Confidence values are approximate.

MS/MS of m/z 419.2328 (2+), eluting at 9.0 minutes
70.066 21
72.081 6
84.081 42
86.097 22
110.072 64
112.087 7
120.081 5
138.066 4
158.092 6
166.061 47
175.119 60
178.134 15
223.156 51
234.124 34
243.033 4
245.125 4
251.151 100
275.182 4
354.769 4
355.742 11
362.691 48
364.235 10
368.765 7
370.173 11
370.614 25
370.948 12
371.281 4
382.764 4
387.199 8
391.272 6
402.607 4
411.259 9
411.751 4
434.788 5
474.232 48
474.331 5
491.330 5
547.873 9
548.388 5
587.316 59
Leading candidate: LHISPDR
How sure: confident
PTMs: none
Elemental formula: C36H60N12O11
Theoretical neutral mass: 836.4505 Da
Error: +0.7 ppm
Share of listed intensity explained: 65%
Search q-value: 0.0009
Source protein: Macrophage migration inhibitory factor (Mif, P34884)
Measured neutral mass: 836.451 Da
Peak labels:
251.151	b(2)
110.072	H immonium
175.119	y(1)
587.316	y(5)
223.156	a(2)
362.691	y(6)^2
474.232	y(4)
86.097	L/I immonium
70.066	P immonium
370.173	y(3)-NH3
364.235	b(3)
387.199	y(3)
112.087	R-NH3 immonium
158.092	y(1)-NH3

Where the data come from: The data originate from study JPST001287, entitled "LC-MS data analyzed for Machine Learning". Organism(s): Mus musculus. Experimental condition: strain: C57BL/6; material: liver; health: healthy adult male; extract: tryptic and Lys-C peptides; mix: light and heavy dimethyl-labelled liver digest 1:1. Proteins were proteolysed with trypsin. The mass spectrometer used for acquisition was Q Exactive.